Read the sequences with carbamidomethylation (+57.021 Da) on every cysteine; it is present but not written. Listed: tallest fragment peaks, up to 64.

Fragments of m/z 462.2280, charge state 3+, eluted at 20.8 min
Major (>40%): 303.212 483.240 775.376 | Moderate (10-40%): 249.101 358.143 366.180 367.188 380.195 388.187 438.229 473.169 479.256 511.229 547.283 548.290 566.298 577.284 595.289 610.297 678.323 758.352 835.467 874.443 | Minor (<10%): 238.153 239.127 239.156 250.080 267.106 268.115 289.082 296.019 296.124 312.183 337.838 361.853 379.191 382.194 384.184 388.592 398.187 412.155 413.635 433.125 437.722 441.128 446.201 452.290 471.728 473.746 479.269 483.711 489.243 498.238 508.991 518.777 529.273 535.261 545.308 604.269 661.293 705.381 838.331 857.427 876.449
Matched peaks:
| m/z | ion |
|---|---|
| 303.212 | y2 |
| 547.283 | y4 |
| 678.323 | y5 |
| 775.376 | y6 |
| 388.187 | y6++ |
| 874.443 | y7 |
| 437.722 | y7++ |
| 337.838 | y8+++ |
| 511.229 | b4 |
| 610.297 | b5 |
| 529.273 | y4-H2O |
| 661.293 | y5-NH3 |
| 758.352 | y6-NH3 |
| 379.191 | y6-H2O++ |
| 857.427 | y7-NH3 |
| 358.143 | internal-PME |
| 473.169 | internal-PMED |
| 479.256 | internal-IEHV |
Leading candidate: MIEHVPMEDKR (prob. 99%)
Molecular formula: C58H97N17O18S2; Calculated monoisotopic mass: 1383.6639 Da; Backbone bonds with an ion: 6 of 10; Observed mass: 1383.662 Da; Stretches of unproven order: M1-E3, E8-D9, K10-R11

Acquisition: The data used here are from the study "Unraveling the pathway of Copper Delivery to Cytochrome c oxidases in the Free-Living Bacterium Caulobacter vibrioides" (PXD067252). Organism(s): Caulobacter vibrioides NA1000. Recorded for this sample: strain: NA1000; material: whole cells. The sample was digested using trypsin. Run on timsTOF Pro.